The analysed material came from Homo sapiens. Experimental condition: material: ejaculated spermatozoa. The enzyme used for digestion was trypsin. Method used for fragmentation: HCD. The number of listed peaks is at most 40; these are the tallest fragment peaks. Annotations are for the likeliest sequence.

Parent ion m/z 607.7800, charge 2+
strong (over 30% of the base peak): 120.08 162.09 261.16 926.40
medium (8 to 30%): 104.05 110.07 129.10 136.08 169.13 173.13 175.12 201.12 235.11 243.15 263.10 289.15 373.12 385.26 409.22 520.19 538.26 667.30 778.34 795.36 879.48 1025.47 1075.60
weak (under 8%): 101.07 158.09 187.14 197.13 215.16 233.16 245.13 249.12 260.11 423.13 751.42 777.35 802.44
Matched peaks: 101.07 is immonium Q, 104.05 is immonium M, 120.08 is immonium F, 158.09 is y1-NH3, 162.09 is a1, 175.12 is y1, 235.11 is internal FS, 245.13 is y2-NH3, 260.11 is internal MQ, 261.16 is a2, 289.15 is b2, 409.22 is y3, 538.26 is y4, 667.30 is y5, 777.35 is y6-H2O, 778.34 is y6-NH3, 795.36 is y6, 926.40 is y7, 1025.47 is y8
Call: (ac)-FVMQEEFSR
Match probability: 99%
PTMs: acetylation on the N-terminus
Molecular formula: C54H79N13O17S
Calculated mass: 1213.5438 Da
Explained intensity: 72%
Cleavages seen: 7 of 8
Source protein: Protein disulfide-isomerase A3 (PDIA3, P30101)
Protein positions: 336-344
Order not fixed by the main ion series: F7-S8